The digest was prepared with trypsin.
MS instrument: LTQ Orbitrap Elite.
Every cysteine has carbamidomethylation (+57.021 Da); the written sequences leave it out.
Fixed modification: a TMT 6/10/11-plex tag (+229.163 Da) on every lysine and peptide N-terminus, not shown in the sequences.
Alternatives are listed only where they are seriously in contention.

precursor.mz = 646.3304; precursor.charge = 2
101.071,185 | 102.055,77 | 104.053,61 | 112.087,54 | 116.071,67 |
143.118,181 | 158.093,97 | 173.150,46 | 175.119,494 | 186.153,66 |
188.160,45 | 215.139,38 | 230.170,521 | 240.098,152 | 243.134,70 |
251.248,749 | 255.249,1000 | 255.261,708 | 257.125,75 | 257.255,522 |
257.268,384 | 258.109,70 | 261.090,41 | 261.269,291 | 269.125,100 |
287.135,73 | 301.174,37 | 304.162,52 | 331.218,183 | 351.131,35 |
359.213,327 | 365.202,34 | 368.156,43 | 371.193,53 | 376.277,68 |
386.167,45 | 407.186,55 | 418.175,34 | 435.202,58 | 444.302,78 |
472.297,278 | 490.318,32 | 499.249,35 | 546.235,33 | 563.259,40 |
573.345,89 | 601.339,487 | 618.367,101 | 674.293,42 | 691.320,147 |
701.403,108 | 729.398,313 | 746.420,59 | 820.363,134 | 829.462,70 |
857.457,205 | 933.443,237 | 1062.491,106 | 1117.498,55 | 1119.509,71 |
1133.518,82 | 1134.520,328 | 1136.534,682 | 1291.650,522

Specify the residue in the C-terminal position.
Arginine, i.e. R.

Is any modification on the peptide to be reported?
Nope.

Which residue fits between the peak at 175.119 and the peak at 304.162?
Subtraction gives 129.043, which matches the residue mass of glutamate (E) (129.043).

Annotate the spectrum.
101.071 -> Q immonium, 102.055 -> E immonium, 104.053 -> M immonium, 112.087 -> R-NH3 immonium, 158.093 -> y(1)-NH3, 175.119 -> y(1), 230.170 -> whole tag, 287.135 -> y(2)-NH3, 304.162 -> y(2), 331.218 -> a(1), 359.213 -> b(1), 368.156 -> internal-EQQ-H2O, 371.193 -> internal-IEQ, 386.167 -> internal-EQQ, 418.175 -> y(3)-NH3, 435.202 -> y(3), 444.302 -> a(2), 472.297 -> b(2), 499.249 -> internal-IEQQ, 546.235 -> y(4)-NH3, 563.259 -> y(4), 573.345 -> a(3), 601.339 -> b(3), 674.293 -> y(5)-NH3, 691.320 -> y(5), 701.403 -> a(4), 729.398 -> b(4), 820.363 -> y(6), 829.462 -> a(5), 857.457 -> b(5), 933.443 -> y(7), 1291.650 -> p

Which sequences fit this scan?
EIEQQMER
How sure: 0.99

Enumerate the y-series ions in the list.
y1, y2, y3, y4, y5, y6 and y7.

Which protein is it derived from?
carnitine O-palmitoyltransferase (A0A3Q2D2D2), residues 358 to 365.

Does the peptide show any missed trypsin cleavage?
Count: 0.

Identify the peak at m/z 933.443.
Ion y(7) is the peak at m/z 933.443: the last 7 residues (IEQQMER), charge 1+.